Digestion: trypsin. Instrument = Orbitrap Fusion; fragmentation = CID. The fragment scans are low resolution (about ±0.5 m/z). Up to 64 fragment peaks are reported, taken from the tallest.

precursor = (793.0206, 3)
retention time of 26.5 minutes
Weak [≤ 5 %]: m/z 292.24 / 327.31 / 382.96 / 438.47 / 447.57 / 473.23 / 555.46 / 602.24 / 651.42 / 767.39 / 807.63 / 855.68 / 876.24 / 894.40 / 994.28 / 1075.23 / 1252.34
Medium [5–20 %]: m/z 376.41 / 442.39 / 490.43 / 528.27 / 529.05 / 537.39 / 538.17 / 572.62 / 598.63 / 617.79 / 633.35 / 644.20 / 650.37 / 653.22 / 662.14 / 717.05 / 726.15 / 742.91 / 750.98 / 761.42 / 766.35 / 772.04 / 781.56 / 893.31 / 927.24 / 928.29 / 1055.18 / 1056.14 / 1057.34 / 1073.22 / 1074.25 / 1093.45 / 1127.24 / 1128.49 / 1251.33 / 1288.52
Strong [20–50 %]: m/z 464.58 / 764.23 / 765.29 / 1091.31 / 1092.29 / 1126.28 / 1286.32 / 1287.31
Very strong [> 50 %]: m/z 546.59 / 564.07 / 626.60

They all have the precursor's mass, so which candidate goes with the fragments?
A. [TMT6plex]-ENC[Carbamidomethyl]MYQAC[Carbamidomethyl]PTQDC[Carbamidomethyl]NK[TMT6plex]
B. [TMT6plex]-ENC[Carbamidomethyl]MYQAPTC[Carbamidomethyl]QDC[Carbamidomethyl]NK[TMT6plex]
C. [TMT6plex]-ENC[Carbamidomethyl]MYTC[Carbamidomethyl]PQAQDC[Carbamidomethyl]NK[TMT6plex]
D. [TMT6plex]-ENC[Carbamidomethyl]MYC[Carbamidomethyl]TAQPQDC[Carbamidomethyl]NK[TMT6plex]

It's A: [TMT6plex]-ENC[Carbamidomethyl]MYQAC[Carbamidomethyl]PTQDC[Carbamidomethyl]NK[TMT6plex].

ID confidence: firm, 99%
Fragment matches: b6^2+ (528.27) | y7^2+ (546.59) | b7^2+ (564.07) | y8^2+ (626.60) | b8^2+ (644.20) | y3 (650.37) | y3 M+1 (651.42) | y9^2+ (662.14) | y10^2+ (726.15) | b10^2+ (742.91) | b4 (764.23) | y4 (765.29) | y4 M+1 (766.35) | y5-NH3 (876.24) | y5 (893.31) | y5 M+1 (894.40) | b5 (927.24) | b5 M+1 (928.29) | y6 (994.28) | b6 (1055.18) | b6 M+1 (1056.14) | y7 (1091.31) | y7 M+1 (1092.29) | b7 (1126.28) | b7 M+1 (1127.24) | y8 (1251.33) | y8 M+1 (1252.34) | b8 (1286.32) | b8 M+1 (1287.31)